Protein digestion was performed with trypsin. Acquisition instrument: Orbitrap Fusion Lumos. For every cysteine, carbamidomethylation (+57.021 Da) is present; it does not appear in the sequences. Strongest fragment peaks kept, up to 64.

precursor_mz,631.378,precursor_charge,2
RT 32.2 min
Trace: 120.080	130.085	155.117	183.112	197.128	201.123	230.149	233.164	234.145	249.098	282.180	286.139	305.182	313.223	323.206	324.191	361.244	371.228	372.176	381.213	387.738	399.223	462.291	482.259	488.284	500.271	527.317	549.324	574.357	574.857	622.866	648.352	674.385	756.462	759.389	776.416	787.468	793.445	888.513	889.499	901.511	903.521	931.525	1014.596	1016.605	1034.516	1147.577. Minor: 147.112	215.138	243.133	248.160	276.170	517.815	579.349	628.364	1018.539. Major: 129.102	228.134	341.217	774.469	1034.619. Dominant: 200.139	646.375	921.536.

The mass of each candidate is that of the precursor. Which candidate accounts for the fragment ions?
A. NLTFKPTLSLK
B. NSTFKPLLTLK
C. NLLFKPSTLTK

Candidate C.

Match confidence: high, 99%
Assignments: 646.375 = y6, 200.139 = a2, 921.536 = y8, 228.134 = b2, 1034.619 = y9, 341.217 = b3, 774.469 = y7, 129.102 = y1-H2O, 248.160 = y2, 147.112 = y1, 517.815 = y9++, 215.138 = internal TL, 628.364 = y6-H2O, 276.170 = internal FK, 130.085 = y1-NH3, 387.738 = y7++, 622.866 = prec-NH3++, 399.223 = internal PSTL, 324.191 = b3-NH3, 313.223 = a3, 903.521 = y8-H2O, 574.857 = y10++ 13C, 574.357 = y10++, 500.271 = internal PSTLT, 230.149 = y2-H2O, 361.244 = y3, 323.206 = b3-H2O, 1016.605 = y9-H2O, 756.462 = y7-H2O, 549.324 = y5, 488.284 = b4, 286.139 = internal PST, 1014.596 = b9, 901.511 = b8, 197.128 = internal TL-H2O, 120.080 = imm. F, 462.291 = y4